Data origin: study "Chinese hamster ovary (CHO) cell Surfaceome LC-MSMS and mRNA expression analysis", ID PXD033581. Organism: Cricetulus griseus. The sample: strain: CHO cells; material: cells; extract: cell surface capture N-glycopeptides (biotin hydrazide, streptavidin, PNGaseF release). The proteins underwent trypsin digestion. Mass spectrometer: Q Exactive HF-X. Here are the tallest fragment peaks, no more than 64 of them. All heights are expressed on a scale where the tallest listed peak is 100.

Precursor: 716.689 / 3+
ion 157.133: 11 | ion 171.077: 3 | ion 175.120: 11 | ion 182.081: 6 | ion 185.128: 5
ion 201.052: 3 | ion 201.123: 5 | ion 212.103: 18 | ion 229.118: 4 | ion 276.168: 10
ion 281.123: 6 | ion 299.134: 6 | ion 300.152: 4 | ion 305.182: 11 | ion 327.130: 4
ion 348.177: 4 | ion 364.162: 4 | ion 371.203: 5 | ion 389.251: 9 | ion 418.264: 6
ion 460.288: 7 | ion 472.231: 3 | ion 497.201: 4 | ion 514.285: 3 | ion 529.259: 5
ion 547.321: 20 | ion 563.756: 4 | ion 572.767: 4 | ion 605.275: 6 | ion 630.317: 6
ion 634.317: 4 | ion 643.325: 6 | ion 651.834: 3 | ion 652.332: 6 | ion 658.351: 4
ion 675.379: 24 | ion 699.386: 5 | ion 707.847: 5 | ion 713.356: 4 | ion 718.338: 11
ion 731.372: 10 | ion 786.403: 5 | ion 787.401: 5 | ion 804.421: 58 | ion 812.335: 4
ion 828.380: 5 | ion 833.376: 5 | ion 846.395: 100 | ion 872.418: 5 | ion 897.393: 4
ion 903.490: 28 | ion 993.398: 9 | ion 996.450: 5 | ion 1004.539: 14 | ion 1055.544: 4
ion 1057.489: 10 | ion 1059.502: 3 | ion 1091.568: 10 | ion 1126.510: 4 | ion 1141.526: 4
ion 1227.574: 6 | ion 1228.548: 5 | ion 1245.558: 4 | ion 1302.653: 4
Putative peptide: RVN(+0.98)ASTTDPNSTVEQSALTR [0.95]
Modifications: deamidation on N3 | Theoretical neutral mass: 2147.0455 Da | Matched intensity: 78% | Bond coverage: 15 of 19 | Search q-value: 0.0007 | Observed mass: 2147.045 Da | Order not fixed by the main ion series: R1-N3, A4-T6
Labelled peaks: b8 at 846.395, y7 at 804.421, y8 at 903.490, y6 at 675.379, y5 at 547.321, PN internal at 212.103, y9 at 1004.539, AL-CO internal at 157.133, y1 at 175.120, b10 at 1057.489, y10 at 1091.568, y2 at 276.168, b7 at 731.372, y3 at 389.251, y4 at 460.288, b12-H2O at 1227.574, b6 at 630.317, y12-NH3++ at 643.325, PNS-H2O internal at 281.123, PNS internal at 299.134, b8-H2O at 828.380, y7-NH3 at 787.401, AL internal at 185.128, b3 at 371.203, b12-NH3 at 1228.548, TV internal at 201.123, y7-H2O at 786.403, b10++ at 529.259, b12 at 1245.558, y12 at 1302.653, b11++ at 572.767, y6-NH3 at 658.351, b11-H2O++ at 563.756, b11-H2O at 1126.510, b7-H2O at 713.356, DPN internal at 327.130, VE internal at 229.118, b9++ at 472.231, y12++ at 651.834